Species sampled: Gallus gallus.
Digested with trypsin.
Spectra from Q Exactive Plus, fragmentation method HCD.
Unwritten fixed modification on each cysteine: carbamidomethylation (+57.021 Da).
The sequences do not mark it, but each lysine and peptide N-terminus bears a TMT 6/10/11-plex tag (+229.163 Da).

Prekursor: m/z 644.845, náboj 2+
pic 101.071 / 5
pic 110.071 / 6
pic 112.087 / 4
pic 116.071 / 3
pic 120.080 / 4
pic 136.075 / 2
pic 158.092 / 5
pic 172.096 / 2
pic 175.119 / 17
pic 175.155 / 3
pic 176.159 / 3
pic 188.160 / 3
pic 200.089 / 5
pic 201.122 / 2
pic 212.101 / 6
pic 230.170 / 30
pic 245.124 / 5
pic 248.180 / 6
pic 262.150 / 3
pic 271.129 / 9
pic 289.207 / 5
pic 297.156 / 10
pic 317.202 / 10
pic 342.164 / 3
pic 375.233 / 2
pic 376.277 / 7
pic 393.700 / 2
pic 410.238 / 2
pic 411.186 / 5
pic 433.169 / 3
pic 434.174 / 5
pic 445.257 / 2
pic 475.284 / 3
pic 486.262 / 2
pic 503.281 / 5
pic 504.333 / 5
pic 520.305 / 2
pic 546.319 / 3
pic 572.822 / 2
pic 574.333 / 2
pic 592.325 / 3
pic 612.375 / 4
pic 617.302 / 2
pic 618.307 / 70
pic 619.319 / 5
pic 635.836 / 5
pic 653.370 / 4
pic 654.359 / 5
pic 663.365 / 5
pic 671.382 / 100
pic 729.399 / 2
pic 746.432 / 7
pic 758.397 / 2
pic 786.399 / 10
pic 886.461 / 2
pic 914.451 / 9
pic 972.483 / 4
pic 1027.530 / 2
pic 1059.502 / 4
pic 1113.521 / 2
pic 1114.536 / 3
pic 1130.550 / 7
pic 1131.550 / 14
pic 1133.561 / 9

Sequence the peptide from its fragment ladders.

The neutral mass is 1287.675 Da for the 2+ precursor at m/z 644.845.

y series read C-terminus first; origin at water plus a proton (19.018):
y1 175.119: +156.101 = R
y2 262.150: +87.031 = S
y3 375.233: +113.083 = L/I
y5 574.333: +199.100 = a gap (could be A + Q, in either order)
y6 671.382: +97.049 = P
y8 972.483: +301.101 = a gap (could be D + W, in either order)
Interval from the last y ion to the full peptide (MH+): 316.20 = S with the terminal +229.16

b ions read from the N-terminal end; the starting point is a proton (1.007):
b1 317.202: +316.195 = S with the terminal +229.16
b2 503.281: +186.079 = W
b3 618.307: +115.026 = D
b5 786.399: +168.092 = a gap (could be A + P, in either order)
b6 914.451: +128.052 = Q
b7 1027.530: +113.079 = L/I
Mass difference, last b ion to MH+ minus H2O: 243.14 = a gap (could be R + S, in either order)

From b 786.399, y 574.333 and the neutral mass: 71.04 = A

With a calculated mass of 1287.677 Da, SWDPAQLSR is the matched peptide. The steps do not tell L from I, so the letters chosen there are not shown by the ladders.

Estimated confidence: 0.99
Marked peaks:
- 101.07: Q immonium
- 112.09: R-NH3 immonium
- 158.09: y(1)-NH3
- 175.12: y(1)
- 201.12: int. LS
- 230.17: whole tag
- 245.12: y(2)-NH3
- 262.15: y(2)
- 289.21: a(1)
- 297.16: int. PAQ
- 317.20: b(1)
- 375.23: y(3)
- 410.24: int. PAQL
- 475.28: a(2)
- 486.26: y(4)-NH3
- 503.28: b(2)
- 574.33: y(5)
- 618.31: b(3)
- 635.84: precursor-H2O++
- 653.37: y(6)-H2O
- 654.36: y(6)-NH3
- 671.38: y(6)
- 758.40: a(5)
- 786.40: b(5)
- 886.46: a(6)
- 914.45: b(6)
- 972.48: y(8)
- 1027.53: b(7)